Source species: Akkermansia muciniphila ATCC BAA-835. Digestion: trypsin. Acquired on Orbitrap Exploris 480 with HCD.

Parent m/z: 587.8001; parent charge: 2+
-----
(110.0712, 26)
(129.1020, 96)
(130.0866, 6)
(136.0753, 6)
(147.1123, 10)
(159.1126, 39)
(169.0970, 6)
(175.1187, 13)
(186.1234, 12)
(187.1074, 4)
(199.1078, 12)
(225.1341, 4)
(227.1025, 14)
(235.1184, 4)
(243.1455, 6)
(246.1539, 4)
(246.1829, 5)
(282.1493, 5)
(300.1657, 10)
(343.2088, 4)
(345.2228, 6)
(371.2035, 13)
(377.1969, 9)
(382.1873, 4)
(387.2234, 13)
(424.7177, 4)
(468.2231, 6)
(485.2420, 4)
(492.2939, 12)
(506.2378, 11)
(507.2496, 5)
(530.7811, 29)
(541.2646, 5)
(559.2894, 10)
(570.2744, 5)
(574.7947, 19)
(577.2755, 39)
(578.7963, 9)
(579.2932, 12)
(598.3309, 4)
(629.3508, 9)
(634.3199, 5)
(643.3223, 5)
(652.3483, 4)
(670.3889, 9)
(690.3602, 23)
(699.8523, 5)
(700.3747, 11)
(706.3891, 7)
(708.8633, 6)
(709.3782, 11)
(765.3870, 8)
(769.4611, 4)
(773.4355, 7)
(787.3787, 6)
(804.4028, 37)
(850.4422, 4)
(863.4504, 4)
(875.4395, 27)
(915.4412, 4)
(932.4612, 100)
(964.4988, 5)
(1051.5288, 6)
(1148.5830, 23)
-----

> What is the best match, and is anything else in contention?
GGKGANLAEMAR [probable]

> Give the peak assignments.
175.1187 y1, 246.1539 y2, 377.1969 y3, 506.2378 y4, 577.2755 y5, 690.3602 y6, 804.4028 y7, 875.4395 y8, 932.4612 y9, 530.7811 y10^2, 559.2894 y11^2, 243.1455 b3, 300.1657 b4, 371.2035 b5, 485.2420 b6, 598.3309 b7, 787.3787 y7-NH3, 915.4412 y9-NH3, 225.1341 b3-H2O, 468.2231 b6-NH3, 343.2088 a5, 578.7963 precursor-H2O^2, 579.2932 precursor-NH3^2, 186.1234 int GK

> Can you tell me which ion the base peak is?
For m/z 932.4612, the assignment is y9: the last 9 residues (GANLAEMAR), charge 1+.